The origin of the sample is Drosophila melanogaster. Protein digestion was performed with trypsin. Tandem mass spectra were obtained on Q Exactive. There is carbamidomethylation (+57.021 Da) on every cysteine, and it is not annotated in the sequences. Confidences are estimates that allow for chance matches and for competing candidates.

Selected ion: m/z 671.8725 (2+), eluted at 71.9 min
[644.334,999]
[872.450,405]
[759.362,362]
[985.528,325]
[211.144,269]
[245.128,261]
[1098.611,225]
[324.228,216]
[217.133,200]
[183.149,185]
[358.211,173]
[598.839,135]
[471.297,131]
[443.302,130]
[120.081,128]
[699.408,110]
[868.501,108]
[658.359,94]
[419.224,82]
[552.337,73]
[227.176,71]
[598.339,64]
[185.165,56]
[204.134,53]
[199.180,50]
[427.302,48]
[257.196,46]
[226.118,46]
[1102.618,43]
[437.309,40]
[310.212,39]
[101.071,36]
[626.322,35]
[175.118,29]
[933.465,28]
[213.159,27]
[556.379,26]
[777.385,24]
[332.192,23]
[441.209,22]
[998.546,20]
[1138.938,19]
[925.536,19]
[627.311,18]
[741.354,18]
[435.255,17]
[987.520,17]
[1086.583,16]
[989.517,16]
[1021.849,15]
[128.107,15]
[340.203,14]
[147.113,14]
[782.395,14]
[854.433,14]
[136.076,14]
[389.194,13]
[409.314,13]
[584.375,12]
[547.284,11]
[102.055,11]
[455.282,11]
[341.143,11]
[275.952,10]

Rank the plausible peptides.
FPLLIDPQSQGK [0.99]

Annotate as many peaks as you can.
101.071 imm Q, 120.081 imm F, 147.113 y_1, 183.149 int PL-CO, 199.180 int LL-CO, 204.134 y_2, 211.144 int PL, 217.133 a_2, 226.118 int PQ, 227.176 int LL, 245.128 b_2, 324.228 int PLL, 332.192 y_3, 340.203 b_3-H2O, 341.143 int DPQ, 358.211 b_3, 419.224 y_4, 437.309 int PLLI, 441.209 int PQSQ, 443.302 a_4, 455.282 int LLID, 471.297 b_4, 547.284 y_5, 552.337 int PLLID, 584.375 b_5, 598.339 y_11^2, 626.322 y_6-H2O, 627.311 y_6-NH3, 644.334 y_6, 699.408 b_6, 741.354 y_7-H2O, 759.362 y_7, 854.433 y_8-H2O, 872.450 y_8, 985.528 y_9, 1098.611 y_10

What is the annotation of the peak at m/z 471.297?
The peak at m/z 471.297 comes from b_4, that is, the first 4 residues (FPLL), charge 1+.

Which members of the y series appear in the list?
y1, y2, y3, y4, y5, y6, y7, y8, y9, y10 and y11.

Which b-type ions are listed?
b2, b3, b4, b5 and b6.

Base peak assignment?
That's y_6 at m/z 644.334, in other words the last 6 residues (PQSQGK), charge 1+.